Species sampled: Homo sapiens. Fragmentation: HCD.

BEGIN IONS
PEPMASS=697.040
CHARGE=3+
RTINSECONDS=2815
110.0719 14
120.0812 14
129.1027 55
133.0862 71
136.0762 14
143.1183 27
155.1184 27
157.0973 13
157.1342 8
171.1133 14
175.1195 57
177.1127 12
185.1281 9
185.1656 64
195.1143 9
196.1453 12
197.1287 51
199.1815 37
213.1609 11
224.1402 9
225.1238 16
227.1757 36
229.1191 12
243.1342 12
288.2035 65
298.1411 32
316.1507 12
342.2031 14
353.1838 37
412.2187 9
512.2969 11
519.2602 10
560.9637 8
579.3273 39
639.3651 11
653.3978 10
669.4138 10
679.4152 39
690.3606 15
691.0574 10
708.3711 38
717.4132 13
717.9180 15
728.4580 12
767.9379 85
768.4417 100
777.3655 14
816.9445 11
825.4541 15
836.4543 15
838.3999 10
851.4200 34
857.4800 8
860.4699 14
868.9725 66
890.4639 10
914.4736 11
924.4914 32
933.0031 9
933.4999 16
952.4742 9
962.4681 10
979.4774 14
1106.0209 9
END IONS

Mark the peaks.
y1 (175.1195), y4 (579.3273), y5 (708.3711), y6 (836.4543), y10^2 (639.3651), y12^2 (717.4132), y13^2 (767.9379), y14^2 (825.4541), y15^2 (868.9725), y16^2 (933.0031), b2 (225.1238), b3 (353.1838), y5-H2O (690.3606), y14-NH3^2 (816.9445), y15-NH3^2 (860.4699), y16-NH3^2 (924.4914), a2 (197.1287), immonium F (120.0812), y12^2 isotope (717.9180), y13^2 isotope (768.4417), y16^2 isotope (933.4999)

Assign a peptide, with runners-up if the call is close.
{"[-17.0265]-QIQSDTGVRATLKEFKER": "very high"}

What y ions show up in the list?
y1, y4, y5, y6, y10, y12, y13, y14, y15 and y16.

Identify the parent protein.
Serine hydroxymethyltransferase, cytosolic (SHMT1, P34896), residues 434 to 451.